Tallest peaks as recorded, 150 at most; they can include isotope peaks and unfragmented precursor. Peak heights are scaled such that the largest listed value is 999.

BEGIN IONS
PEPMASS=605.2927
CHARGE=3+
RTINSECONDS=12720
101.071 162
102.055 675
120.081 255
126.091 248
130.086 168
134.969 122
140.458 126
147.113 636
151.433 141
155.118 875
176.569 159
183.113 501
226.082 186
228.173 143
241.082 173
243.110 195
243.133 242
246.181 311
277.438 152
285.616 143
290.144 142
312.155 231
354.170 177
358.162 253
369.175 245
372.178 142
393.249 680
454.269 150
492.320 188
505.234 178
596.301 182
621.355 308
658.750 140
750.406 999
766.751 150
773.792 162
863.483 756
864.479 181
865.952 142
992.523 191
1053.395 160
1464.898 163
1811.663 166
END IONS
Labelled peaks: y1 +K = 147.113, y2 +V = 246.181, y3 +F = 393.249, y4 +V = 492.320, y5 +E = 621.355, y6 +E = 750.406, y7 +L = 863.483, y8 +E = 992.523, y1-NH3 = 130.086, y2-H2O = 228.173, b2-H3PO4 = 183.113, b3-H3PO4 = 312.155, b4-H3PO4 = 369.175, b6-H3PO4 = 596.301, internal-NQ = 243.110, internal-LE = 243.133, internal-EEV = 358.162, internal-ELE = 372.178, imm(Q) = 101.071, imm(E) = 102.055, imm(F) = 120.081, y7 13C = 864.479
What it could be:
1. S(+79.97)LEGLNQELEEVFVK [99%]
Mods: phosphorylation on S1 | Elemental formula: C77H125N18O30P | Monoisotopic mass: 1812.8547 Da | Precursor mass error: +0.9 ppm | Bond coverage: 8 of 14 | Protein: Protein FAM117A (FAM117A, Q9C073) | Species: Homo sapiens | Residues whose order the peaks leave open: S1-Q7

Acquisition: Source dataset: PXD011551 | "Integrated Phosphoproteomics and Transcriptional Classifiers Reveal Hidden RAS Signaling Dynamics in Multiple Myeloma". The sample under study is from Homo sapiens. Proteins were digested with trypsin. Precursors were fragmented using HCD; instrument: Q Exactive Plus.